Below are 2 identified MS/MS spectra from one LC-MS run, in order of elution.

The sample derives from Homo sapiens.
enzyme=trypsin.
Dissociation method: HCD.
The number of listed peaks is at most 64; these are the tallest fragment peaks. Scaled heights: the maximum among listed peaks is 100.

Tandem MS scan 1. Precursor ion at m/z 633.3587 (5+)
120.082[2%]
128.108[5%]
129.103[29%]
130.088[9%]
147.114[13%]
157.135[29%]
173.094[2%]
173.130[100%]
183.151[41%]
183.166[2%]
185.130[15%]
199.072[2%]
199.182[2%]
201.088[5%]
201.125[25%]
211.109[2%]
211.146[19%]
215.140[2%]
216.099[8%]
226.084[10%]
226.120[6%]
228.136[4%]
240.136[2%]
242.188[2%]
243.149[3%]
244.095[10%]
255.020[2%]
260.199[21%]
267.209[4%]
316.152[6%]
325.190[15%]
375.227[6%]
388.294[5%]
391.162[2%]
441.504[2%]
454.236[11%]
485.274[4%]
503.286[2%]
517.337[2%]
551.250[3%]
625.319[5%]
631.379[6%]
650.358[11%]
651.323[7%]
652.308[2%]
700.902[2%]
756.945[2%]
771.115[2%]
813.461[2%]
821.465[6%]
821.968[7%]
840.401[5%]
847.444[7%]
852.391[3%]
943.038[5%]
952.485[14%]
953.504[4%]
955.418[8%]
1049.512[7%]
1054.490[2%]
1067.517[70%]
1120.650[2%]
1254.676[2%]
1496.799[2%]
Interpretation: LAPLNEGGTAELLNKEILRLQEENEKLK (90%)
Measured neutral mass: 3161.757 Da
Residues the ladder does not order: L1-A2, P3-K15, I17-E23
Fragment matches:
  129.103 y1-H2O
  130.088 y1-NH3
  147.114 y1
  157.135 a2
  185.130 b2
  242.188 y2-H2O
  260.199 y2
  388.294 y3
  517.337 y4
  631.379 y5
  756.945 y12++
  821.465 y13++
  821.968 y13++ 13C

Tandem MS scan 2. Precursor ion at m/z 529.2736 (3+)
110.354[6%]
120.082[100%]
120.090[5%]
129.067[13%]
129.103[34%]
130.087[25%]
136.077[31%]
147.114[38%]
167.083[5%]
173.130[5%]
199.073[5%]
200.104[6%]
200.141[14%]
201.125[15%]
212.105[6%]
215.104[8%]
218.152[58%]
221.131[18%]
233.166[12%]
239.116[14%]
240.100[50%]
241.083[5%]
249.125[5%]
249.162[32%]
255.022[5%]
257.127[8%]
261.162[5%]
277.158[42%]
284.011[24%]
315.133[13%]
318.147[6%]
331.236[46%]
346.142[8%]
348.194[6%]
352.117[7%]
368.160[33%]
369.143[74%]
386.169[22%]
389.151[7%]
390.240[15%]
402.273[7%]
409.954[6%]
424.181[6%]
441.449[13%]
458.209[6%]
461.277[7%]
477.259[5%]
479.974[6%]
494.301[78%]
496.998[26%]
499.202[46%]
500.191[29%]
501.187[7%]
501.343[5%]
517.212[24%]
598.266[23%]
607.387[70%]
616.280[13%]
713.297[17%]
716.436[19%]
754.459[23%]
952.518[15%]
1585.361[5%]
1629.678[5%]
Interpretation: QQEMVDTFLYLAK (99%)
Measured neutral mass: 1584.799 Da
Residues the ladder does not order: D6-T7
Fragment matches:
  120.082 imm. F
  129.103 y1-H2O
  130.087 y1-NH3
  136.077 imm. Y
  147.114 y1
  200.141 y2-H2O
  201.125 y2-NH3
  215.104 VD internal
  218.152 y2
  221.131 TF-CO internal
  233.166 FL-CO internal
  239.116 b2-H2O
  240.100 b2-NH3
  249.125 TF internal
  249.162 LY-CO internal
  257.127 b2
  261.162 FL internal
  277.158 LY internal
  331.236 y3
  348.194 YLA internal
  368.160 b3-H2O
  369.143 b3-NH3
  386.169 b3
  389.151 QEM internal
  390.240 LYL internal
  461.277 LYLA internal
  477.259 y8-NH3++
  494.301 y4
  499.202 b4-H2O
  517.212 b4
  598.266 b5-H2O
  607.387 y5
  616.280 b5
  713.297 b6-H2O
  754.459 y6
  952.518 y8-H2O